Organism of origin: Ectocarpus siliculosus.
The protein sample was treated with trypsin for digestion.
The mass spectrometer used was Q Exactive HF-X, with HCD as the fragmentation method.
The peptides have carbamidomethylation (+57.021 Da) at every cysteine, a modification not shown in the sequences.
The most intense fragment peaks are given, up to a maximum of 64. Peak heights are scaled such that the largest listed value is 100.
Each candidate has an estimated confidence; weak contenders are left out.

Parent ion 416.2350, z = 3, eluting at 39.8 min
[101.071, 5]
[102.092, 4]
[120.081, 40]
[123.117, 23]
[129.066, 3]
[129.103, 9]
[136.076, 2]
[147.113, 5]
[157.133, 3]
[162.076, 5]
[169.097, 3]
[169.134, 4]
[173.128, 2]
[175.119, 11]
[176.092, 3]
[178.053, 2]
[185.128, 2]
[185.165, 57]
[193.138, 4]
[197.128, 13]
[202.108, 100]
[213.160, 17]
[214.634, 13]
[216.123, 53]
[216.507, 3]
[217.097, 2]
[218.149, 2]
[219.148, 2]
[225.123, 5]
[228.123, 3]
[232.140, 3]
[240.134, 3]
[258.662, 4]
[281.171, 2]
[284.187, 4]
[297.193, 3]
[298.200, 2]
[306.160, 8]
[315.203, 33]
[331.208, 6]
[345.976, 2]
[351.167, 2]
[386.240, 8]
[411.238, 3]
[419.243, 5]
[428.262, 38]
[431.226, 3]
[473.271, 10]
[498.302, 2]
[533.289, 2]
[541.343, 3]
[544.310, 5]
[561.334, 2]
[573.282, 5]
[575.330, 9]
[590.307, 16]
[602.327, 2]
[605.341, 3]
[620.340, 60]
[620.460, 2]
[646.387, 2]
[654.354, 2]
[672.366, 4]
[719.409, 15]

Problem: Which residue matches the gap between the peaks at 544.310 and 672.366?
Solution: The interval measures 128.056 and matches glutamine (Q), residue mass 128.059.

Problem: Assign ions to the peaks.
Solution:
175.119,y1
232.140,y2
331.208,y3
428.262,y4
214.634,y4^2+
575.330,y5
431.226,b5
544.310,b6
672.366,b7
411.238,y4-NH3
654.354,b7-H2O
101.071,imm. Q
120.081,imm. F

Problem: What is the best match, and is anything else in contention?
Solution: SSKAGLQFPVGR, probability 99%
Apparently also in the isolation window: IVFSAPAK (2+), giving y1 147.113, b2 213.160, y2 218.149, y3 315.203, y4 386.240, y5 473.271, y6 620.340, y7 719.409